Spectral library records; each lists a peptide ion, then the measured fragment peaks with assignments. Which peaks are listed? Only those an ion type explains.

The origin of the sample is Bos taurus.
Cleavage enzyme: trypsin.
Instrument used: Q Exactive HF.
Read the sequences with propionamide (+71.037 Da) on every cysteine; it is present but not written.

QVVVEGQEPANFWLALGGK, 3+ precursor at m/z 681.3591
'147.113': 78 [y1], '159.092': 46 [W immonium], '200.140': 34 [a2], '204.135': 45 [y2], '228.134': 40 [b2], '261.157': 82 [y3], '283.140': 61 [int. PAN], '310.175': 22 [b3-NH3],
'315.129': 26 [int. EGQ], '327.202': 55 [b3], '374.239': 40 [y4], '409.245': 30 [b4-NH3], '426.267': 22 [b4], '445.278': 72 [y5], '555.317': 21 [b5], '558.362': 67 [y6],
'587.328': 52 [y11^2], '744.441': 86 [y7], '851.421': 32 [b8-H2O], '852.408': 25 [b8-NH3], '869.434': 33 [b8], '891.504': 54 [y8], '1005.559': 60 [y9], '1076.583': 30 [y10],
'1173.639': 100 [y11]
Probability correct: 99%

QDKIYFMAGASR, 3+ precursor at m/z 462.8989
'101.071': 9 [a1], '104.053': 38 [M immonium], '120.081': 100 [F immonium], '129.066': 8 [int. AG], '136.076': 46 [Y immonium], '158.093': 7 [y1-NH3], '175.119': 27 [y1], '244.094': 4 [b2],
'244.129': 4 [int. DK], '245.126': 8 [y2-NH3], '262.152': 6 [y2], '316.162': 3 [y3-NH3], '333.190': 9 [y3], '355.167': 5 [b3-NH3], '373.182': 6 [y4-NH3], '390.209': 75 [y4],
'443.235': 4 [y5-H2O], '444.221': 5 [y5-NH3], '461.246': 97 [y5], '468.248': 7 [b4-NH3], '485.276': 3 [b4], '592.286': 33 [y6], '631.306': 6 [b5-NH3], '739.358': 7 [y7],
'777.382': 5 [b6-H2O], '778.381': 22 [b6-NH3], '795.401': 5 [b6], '902.420': 4 [y8]
Probability correct: 99%

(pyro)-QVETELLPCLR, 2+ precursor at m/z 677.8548
'175.119': 19 [y1], '211.108': 9 [b2], '213.087': 21 [int. ET-H2O], '231.097': 11 [int. ET], '423.187': 22 [b4-H2O], '552.228': 40 [b5-H2O], '559.302': 100 [y4], '570.242': 13 [b5],
'672.384': 29 [y5], '785.469': 30 [y6]
Probability correct: 99%

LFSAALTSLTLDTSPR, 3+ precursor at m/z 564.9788
'120.081': 76 [F immonium], '159.077': 11 [int. SA], '173.128': 34 [int. SL-CO], '175.118': 12 [y1], '187.144': 35 [int. LT-CO], '197.128': 10 [int. LT-H2O], '201.123': 24 [int. SL], '212.103': 8 [int. SAA-H2O],
'215.139': 23 [int. LT], '230.113': 34 [int. SAA], '233.164': 71 [a2], '255.144': 20 [y2-NH3], '261.159': 22 [b2], '272.171': 12 [y2], '343.196': 12 [int. SAAL], '359.201': 9 [y3],
'460.250': 74 [y4], '575.277': 100 [y5], '593.324': 12 [y11-H2O^2], '688.360': 59 [y6], '789.411': 66 [y7], '902.496': 10 [y8], '972.502': 14 [y9-NH3], '989.517': 17 [y9]
Probability correct: 99%

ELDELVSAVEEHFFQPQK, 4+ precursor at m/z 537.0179
'159.076': 28 [int. SA], '171.112': 10 [int. AV], '201.122': 11 [int. LD-CO], '215.139': 17 [a2], '217.081': 15 [int. DE-CO], '225.123': 27 [b2-H2O], '226.118': 38 [int. QP], '229.118': 20 [int. LD],
'243.133': 19 [b2], '245.076': 86 [int. DE], '258.145': 28 [y2-NH3], '340.150': 48 [b3-H2O], '358.162': 62 [b3], '372.225': 100 [y3], '466.241': 21 [y7^2], '469.193': 36 [b4-H2O],
'483.252': 18 [y4-NH3], '487.202': 42 [b4], '530.763': 20 [y8^2], '572.290': 16 [a5], '582.276': 8 [b5-H2O], '586.280': 24 [y9-H2O^2], '595.284': 29 [y9^2], '600.287': 31 [b5],
'644.819': 66 [y10^2], '647.348': 25 [y5], '680.338': 32 [y11^2], '723.854': 90 [y12^2], '794.414': 32 [y6], '931.480': 22 [y7], '1060.516': 14 [y8], '1189.568': 14 [y9]
Probability correct: 99%

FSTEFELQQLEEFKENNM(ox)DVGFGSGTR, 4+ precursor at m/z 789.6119
'217.096': 4 [b2-H2O], '231.096': 5 [int. TE], '235.107': 9 [b2], '242.149': 9 [int. LQ], '249.125': 3 [int. EF-CO], '257.124': 5 [int. QQ], '277.117': 7 [int. EF], '318.144': 6 [b3-H2O],
'353.182': 4 [int. ELQ-H2O], '370.207': 5 [int. LQQ], '371.193': 6 [int. ELQ], '406.159': 3 [int. EFE], '420.217': 5 [y4], '447.185': 4 [b4-H2O], '465.197': 5 [b4], '477.240': 37 [y5],
'612.263': 3 [b5], '624.309': 12 [y6], '681.331': 100 [y7], '723.295': 4 [b6-H2O], '741.308': 9 [b6], '764.353': 6 [y14^2], '780.400': 18 [y8], '836.376': 4 [b7-H2O],
'837.884': 7 [y15^2], '854.385': 6 [b7], '893.397': 4 [y16-H2O^2], '895.423': 14 [y9], '902.401': 5 [y16^2], '958.417': 6 [y17-NH3^2], '966.926': 14 [y17^2], '978.462': 3 [y10-CH4SO],
'982.455': 8 [b8], '991.959': 4 [b16-NH3^2], '1023.463': 5 [y18^2], '1042.445': 4 [y10], '1110.506': 8 [b9], '1206.557': 3 [b10-NH3], '1399.580': 3 [y13]
Probability correct: 99%